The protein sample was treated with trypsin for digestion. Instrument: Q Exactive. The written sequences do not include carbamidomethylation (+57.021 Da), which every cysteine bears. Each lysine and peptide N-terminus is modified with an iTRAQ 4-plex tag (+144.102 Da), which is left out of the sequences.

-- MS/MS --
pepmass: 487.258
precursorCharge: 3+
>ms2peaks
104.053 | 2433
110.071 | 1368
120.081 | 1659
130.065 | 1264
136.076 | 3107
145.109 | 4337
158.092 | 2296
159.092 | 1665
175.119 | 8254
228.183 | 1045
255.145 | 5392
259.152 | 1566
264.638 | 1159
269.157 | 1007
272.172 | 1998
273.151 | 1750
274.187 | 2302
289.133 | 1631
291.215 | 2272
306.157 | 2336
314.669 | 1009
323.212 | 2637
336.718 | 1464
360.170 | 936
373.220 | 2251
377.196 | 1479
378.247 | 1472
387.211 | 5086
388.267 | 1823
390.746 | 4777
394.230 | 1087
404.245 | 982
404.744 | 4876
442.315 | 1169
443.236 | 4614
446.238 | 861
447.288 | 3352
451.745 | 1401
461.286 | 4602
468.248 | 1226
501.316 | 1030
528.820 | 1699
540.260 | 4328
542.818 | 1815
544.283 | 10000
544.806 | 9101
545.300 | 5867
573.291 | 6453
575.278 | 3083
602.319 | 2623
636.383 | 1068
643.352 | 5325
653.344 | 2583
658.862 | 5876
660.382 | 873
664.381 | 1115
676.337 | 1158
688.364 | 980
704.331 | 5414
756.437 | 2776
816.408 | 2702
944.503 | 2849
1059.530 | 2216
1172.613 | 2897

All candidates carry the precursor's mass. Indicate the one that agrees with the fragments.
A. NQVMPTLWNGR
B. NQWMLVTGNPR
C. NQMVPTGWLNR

Option B: NQWMLVTGNPR. For the b and y ions, the match counts are 3 for A, 10 for B and 3 for C.

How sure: 0.99
Fragment annotation: imm(M) at 104.053, whole tag at 145.109, y1-NH3 at 158.092, imm(W) at 159.092, y1 at 175.119, y2-NH3 at 255.145, b1 at 259.152, y2 at 272.172, b2 at 387.211, y4 at 443.236, y5 at 544.283, a3 at 545.300, b3 at 573.291, y6 at 643.352, a4 at 676.337, b4 at 704.331, y7 at 756.437